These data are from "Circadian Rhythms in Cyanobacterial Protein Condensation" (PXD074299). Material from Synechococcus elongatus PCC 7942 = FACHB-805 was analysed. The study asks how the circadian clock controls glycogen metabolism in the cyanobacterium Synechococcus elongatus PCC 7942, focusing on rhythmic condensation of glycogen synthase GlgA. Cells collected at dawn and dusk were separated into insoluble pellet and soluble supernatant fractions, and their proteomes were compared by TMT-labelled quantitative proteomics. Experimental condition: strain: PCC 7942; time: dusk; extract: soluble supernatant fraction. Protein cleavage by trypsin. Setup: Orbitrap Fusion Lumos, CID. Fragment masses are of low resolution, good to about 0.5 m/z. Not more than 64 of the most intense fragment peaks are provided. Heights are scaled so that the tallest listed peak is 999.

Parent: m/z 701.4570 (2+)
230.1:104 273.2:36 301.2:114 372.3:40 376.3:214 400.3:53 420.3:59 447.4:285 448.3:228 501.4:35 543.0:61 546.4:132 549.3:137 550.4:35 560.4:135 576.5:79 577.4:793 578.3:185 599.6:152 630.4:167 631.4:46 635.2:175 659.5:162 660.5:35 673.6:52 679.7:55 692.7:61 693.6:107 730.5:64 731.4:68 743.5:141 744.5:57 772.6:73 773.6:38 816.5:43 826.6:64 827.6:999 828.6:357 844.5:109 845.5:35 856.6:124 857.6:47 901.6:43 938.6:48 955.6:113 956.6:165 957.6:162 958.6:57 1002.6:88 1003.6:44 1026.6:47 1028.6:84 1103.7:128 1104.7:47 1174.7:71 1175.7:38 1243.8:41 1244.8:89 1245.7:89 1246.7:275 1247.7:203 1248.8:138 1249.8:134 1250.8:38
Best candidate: (tmt)-GITEIIVAK(tmt)
Chance of being right: 0.99
Alternative assignments: -
PTMs: a TMT 6/10/11-plex tag on the N-terminus and a TMT 6/10/11-plex tag on K9; Formula: C59[13C]8H118N12[15N]2O17; Calculated monoisotopic mass: 1400.9008 Da; Share of listed intensity explained: 28%; Bond coverage: 7 of 8; Measured neutral mass: 1400.899 Da
Peak labels:
230.1 104 unknown
273.2 36 unknown
301.2 114 unknown
372.3 40 a2
376.3 214 y1
400.3 53 b2
420.3 59 unknown
447.4 285 y2
448.3 228 unknown
501.4 35 b3
543.0 61 unknown
546.4 132 y3
549.3 137 y8-H2O(2+)
550.4 35 unknown
560.4 135 unknown
576.5 79 unknown
577.4 793 unknown
578.3 185 unknown
599.6 152 unknown
630.4 167 b4
631.4 46 b4 iso1
635.2 175 unknown
659.5 162 y4
660.5 35 y4 iso1
673.6 52 unknown
679.7 55 unknown
692.7 61 prec-H2O(2+)
693.6 107 unknown
730.5 64 unknown
731.4 68 unknown
743.5 141 b5
744.5 57 b5 iso1
772.6 73 y5
773.6 38 y5 iso1
816.5 43 unknown
826.6 64 unknown
827.6 999 unknown
828.6 357 unknown
844.5 109 unknown
845.5 35 unknown
856.6 124 b6
857.6 47 b6 iso1
901.6 43 y6
938.6 48 b7-NH3
955.6 113 b7
956.6 165 unknown
957.6 162 unknown
958.6 57 unknown
1002.6 88 y7
1003.6 44 y7 iso1
1026.6 47 b8
1028.6 84 unknown
1103.7 128 unknown
1104.7 47 unknown
1174.7 71 unknown
1175.7 38 unknown
1243.8 41 unknown
1244.8 89 unknown
1245.7 89 unknown
1246.7 275 unknown
1247.7 203 unknown
1248.8 138 unknown
1249.8 134 unknown
1250.8 38 unknown